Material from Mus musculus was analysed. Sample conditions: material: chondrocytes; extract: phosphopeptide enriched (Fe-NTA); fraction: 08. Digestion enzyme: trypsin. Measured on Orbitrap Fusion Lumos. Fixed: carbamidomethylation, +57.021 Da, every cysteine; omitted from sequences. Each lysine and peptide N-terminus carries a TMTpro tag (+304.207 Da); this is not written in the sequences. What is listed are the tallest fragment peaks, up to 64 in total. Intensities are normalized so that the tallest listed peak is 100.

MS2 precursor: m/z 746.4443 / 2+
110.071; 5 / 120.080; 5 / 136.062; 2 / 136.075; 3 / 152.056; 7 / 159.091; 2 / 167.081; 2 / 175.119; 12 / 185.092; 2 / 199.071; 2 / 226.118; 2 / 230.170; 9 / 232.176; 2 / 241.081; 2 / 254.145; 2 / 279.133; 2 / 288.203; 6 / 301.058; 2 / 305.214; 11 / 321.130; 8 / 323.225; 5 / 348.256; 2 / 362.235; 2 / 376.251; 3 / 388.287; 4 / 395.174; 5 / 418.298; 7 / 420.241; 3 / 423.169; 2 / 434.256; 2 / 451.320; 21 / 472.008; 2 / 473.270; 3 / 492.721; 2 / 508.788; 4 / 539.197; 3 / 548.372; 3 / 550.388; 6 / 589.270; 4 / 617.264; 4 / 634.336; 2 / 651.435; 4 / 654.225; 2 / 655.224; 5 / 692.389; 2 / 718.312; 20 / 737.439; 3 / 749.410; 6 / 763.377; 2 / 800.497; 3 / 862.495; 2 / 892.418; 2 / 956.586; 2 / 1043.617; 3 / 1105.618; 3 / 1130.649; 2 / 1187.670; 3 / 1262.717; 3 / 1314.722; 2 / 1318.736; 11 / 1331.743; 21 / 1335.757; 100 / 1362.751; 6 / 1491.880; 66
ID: GSSGVGLTAAVLR
Certainty: 0.90
Modified residues: only the fixed ones; Elemental formula: C58[13C]7H115N17[15N]2O20; Monoisotopic mass: 1490.8741 Da; Precursor mass error: -0.1 ppm; Bond coverage: 9 of 12; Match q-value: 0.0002; From protein: DNA replication licensing factor MCM7 (Mcm7, Q61881); Species: Mus musculus; Observed mass: 1490.874 Da
Labelled peaks: 175.119 y1; 288.203 y2; 800.497 y8; 956.586 y10; 1043.617 y11; 1130.649 y12; 362.235 b1; 692.389 b5; 749.410 b6; 862.495 b7; 1105.618 b10; 737.439 precursor-H2O²⁺; 1491.880 precursor; 305.214 tag ion